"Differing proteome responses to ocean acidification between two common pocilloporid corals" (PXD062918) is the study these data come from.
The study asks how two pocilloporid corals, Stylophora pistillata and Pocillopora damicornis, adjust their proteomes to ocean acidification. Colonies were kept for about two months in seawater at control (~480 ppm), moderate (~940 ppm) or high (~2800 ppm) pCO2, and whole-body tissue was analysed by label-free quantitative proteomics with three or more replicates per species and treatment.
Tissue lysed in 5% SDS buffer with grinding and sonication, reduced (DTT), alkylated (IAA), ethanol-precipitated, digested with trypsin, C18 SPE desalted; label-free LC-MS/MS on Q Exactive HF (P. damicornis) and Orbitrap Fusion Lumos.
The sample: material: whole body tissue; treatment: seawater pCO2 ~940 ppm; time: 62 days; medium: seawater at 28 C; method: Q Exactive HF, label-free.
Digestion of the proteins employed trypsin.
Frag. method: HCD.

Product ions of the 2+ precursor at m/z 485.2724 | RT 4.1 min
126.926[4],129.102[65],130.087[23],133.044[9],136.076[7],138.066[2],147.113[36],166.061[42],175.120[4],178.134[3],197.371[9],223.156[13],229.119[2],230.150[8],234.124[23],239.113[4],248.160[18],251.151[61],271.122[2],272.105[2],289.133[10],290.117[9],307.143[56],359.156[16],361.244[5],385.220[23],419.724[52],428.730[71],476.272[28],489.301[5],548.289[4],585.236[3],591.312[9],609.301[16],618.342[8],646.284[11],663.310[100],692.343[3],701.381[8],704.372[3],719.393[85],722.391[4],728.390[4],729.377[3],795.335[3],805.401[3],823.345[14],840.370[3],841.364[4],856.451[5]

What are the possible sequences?
1. IHTEQITK, 99%

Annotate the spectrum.
y6 at 719.39, y7²⁺ at 428.73, y1-H2O at 129.10, b2 at 251.15, y7-H2O²⁺ at 419.72, y1 at 147.11, precursor-H2O²⁺ at 476.27, y1-NH3 at 130.09, y2 at 248.16, b5 at 609.30, int(TEQ) at 359.16, a2 at 223.16, y5 at 618.34, y6-H2O at 701.38, y2-H2O at 230.15, y4 at 489.30, y3 at 361.24, y7 at 856.45, b6 at 722.39, int(HT) at 239.11, b6-H2O at 704.37
Probably mixed in: RLDYDC(cam)K/2 at m/z 485.23, with y2 at 307.14, b3 at 385.22, y4 at 585.24, b5 at 663.31, b6 at 823.35